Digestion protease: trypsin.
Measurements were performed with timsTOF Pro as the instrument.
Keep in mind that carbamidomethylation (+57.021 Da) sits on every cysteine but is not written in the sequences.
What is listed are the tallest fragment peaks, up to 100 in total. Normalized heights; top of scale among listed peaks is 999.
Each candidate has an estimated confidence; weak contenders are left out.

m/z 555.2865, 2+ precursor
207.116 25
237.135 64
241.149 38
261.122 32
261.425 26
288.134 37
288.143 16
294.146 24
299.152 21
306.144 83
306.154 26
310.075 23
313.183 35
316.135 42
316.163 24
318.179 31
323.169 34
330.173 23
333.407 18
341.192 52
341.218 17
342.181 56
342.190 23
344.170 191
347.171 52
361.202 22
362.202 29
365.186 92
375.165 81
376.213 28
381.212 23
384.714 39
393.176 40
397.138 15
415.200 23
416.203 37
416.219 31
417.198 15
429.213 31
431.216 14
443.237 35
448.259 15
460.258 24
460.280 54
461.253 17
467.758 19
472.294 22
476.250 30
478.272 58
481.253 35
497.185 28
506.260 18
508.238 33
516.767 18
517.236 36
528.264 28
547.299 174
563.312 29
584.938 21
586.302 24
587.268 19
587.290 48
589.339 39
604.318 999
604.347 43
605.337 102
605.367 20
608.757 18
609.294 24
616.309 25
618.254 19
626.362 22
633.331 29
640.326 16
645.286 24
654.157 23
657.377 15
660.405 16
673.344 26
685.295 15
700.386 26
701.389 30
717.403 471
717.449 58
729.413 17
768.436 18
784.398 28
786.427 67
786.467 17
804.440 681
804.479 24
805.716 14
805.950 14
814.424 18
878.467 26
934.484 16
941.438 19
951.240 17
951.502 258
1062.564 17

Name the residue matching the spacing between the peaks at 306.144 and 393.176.
The peaks are 87.032 apart, matching serine (S) with residue mass 87.032.

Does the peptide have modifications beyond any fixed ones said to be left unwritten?
No modification to report.

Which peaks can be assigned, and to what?
547.299 -> y4 | 604.318 -> y5 +G | 717.403 -> y6 +L | 804.440 -> y7 +S | 951.502 -> y8 +F | 476.250 -> y8^2+ | 306.144 -> b3 +SAF | 393.176 -> b4 +S | 506.260 -> b5 +L | 344.170 -> y2-NH3 | 443.237 -> y3-NH3 | 586.302 -> y5-H2O | 587.290 -> y5-NH3 | 786.427 -> y7-H2O | 934.484 -> y8-NH3 | 288.134 -> b3-H2O | 375.165 -> b4-H2O

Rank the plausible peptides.
SAFSLGSVWR
Certainty: 99%

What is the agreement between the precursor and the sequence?
Theory gives m/z 555.2905; the error is then -7.3 ppm.